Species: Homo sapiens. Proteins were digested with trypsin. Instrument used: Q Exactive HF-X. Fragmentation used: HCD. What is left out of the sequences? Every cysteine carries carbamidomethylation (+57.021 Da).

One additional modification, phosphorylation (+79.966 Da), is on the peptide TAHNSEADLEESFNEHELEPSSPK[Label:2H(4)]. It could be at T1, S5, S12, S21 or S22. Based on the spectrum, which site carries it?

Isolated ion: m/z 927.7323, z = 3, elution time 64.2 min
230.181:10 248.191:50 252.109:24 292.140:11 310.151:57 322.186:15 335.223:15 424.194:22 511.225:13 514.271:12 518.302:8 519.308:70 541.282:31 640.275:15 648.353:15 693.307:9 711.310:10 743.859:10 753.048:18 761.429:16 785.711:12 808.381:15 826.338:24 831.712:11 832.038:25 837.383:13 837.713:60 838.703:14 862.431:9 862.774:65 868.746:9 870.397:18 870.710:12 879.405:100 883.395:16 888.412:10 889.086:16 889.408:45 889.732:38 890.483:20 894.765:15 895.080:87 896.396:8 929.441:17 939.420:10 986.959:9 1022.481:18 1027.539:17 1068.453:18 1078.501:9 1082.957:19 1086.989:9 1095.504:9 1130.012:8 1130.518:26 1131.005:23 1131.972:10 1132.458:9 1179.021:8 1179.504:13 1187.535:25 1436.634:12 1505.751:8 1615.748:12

Result: site S12, TAHNSEADLEES[Phospho]FNEHELEPSSPK[Label:2H(4)]. Localization to S12 is in line with b6 at 640.275, b8 at 826.338 and b10 at 1068.453; localization to S5 is not. y5 at 519.308, y8 at 890.483 and y9 at 1027.539 will fit S12 but will not fit S21. Agreement with y5 at 519.308, y8 at 890.483 and y9 at 1027.539 is found for S12 but not for S22.

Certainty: 99%
Marked peaks: 230.181 y2-H2O, 248.191 y2, 252.109 int. HN, 292.140 b3-H2O, 310.151 b3, 335.223 y3, 424.194 b4, 511.225 b5, 514.271 y9²⁺, 519.308 y5, 640.275 b6, 648.353 y6, 693.307 b7-H2O, 711.310 b7, 743.859 y13-H3PO4²⁺, 761.429 y7, 808.381 y14-H3PO4²⁺, 826.338 b8, 890.483 y8, 895.080 precursor-H3PO4³⁺, 929.441 y16-H3PO4²⁺, 939.420 b9, 986.959 y17-H3PO4²⁺, 1022.481 y18-H3PO4²⁺, 1027.539 y9, 1068.453 b10, 1082.957 b19-H3PO4²⁺, 1086.989 y19-H3PO4²⁺, 1130.518 y20-H3PO4²⁺, 1179.504 y20²⁺, 1187.535 y21-H3PO4²⁺, 1615.748 y14-H3PO4